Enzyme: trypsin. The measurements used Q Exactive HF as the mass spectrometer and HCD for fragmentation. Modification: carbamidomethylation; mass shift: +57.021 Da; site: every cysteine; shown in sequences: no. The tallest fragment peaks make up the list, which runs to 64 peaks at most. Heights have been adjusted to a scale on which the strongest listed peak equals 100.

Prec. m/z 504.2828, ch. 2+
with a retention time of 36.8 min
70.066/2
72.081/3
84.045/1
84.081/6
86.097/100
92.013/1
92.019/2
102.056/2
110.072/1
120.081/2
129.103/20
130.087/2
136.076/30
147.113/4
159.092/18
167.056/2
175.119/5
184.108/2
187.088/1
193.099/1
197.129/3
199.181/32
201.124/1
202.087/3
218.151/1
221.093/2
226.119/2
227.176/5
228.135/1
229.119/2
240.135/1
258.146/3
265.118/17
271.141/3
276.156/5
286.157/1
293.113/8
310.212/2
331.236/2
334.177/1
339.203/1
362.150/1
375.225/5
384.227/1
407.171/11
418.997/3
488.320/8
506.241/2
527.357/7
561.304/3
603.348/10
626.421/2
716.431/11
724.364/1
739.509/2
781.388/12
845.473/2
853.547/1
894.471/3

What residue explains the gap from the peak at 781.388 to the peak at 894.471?
The interval measures 113.083 and matches leucine or isoleucine (L/I), residue mass 113.084.

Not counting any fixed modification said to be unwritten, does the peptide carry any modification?
The answer is no.

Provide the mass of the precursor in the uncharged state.
Computed: 1006.551 Da. Method: (m/z − 1.00728) × 2.

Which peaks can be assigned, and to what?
[(72.08, "imm. V"), (84.05, "imm. E-18"), (84.08, "imm. K-17"), (86.10, "imm. L/I"), (102.06, "imm. E"), (129.10, "y1-18"), (130.09, "y1-17"), (136.08, "imm. Y"), (147.11, "y1"), (159.09, "imm. W"), (193.10, "GY-28 internal"), (199.18, "a2"), (201.12, "VE-28 internal"), (221.09, "GY internal"), (227.18, "b2"), (229.12, "VE internal"), (258.15, "y2-18"), (276.16, "y2"), (286.16, "WV internal"), (334.18, "IGY internal"), (375.23, "y3"), (407.17, "GYW internal"), (506.24, "GYWV internal"), (561.30, "y4"), (724.36, "y5"), (781.39, "y6"), (894.47, "y7")]

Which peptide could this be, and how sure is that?
IIGYWVEK
Match confidence: firm, 99%

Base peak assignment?
The peak at m/z 86.097 is assigned to imm. L/I, which represents the immonium ion of leucine or isoleucine.

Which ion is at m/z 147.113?
The peak at m/z 147.113 comes from y1, that is, the last residue (K), charge 1+.